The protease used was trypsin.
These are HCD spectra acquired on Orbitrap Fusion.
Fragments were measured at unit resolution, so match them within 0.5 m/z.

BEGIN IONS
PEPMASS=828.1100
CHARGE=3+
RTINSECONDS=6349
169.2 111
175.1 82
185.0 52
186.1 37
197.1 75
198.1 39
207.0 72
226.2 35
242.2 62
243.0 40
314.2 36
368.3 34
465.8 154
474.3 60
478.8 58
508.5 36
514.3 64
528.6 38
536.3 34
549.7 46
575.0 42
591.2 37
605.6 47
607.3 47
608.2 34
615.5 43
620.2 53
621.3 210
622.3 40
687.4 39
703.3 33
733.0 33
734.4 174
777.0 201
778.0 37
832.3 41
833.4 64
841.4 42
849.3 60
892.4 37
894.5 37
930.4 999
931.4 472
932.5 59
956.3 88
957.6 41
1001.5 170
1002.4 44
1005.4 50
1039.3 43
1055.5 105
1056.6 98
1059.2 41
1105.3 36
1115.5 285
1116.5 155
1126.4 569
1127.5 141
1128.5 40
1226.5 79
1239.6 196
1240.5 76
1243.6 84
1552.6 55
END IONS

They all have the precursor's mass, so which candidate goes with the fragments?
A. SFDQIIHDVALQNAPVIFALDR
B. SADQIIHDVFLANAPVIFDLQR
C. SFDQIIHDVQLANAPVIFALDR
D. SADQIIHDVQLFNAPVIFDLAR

Which one? A, SFDQIIHDVALQNAPVIFALDR. Per candidate, the matched b and y ions number 22 for A, 7 for B, 19 for C and 14 for D.

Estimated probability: 98%
Ions assigned: y1 175.1, a2 207.0, y8²⁺ 465.8, y4 474.3, b8²⁺ 478.8, b5 591.2, b11²⁺ 620.2, y5 621.3, b6-NH3 687.4, y6 734.4, b14²⁺ 777.0, y7 833.4, b7 841.4, y8 930.4, b8 956.3, y9 1001.5, y9+i 1002.4, b9 1055.5, y10 1115.5, y10+i 1116.5, b10 1126.4, b10+i 1127.5, b11 1239.6, b11+i 1240.5, y11 1243.6, b14 1552.6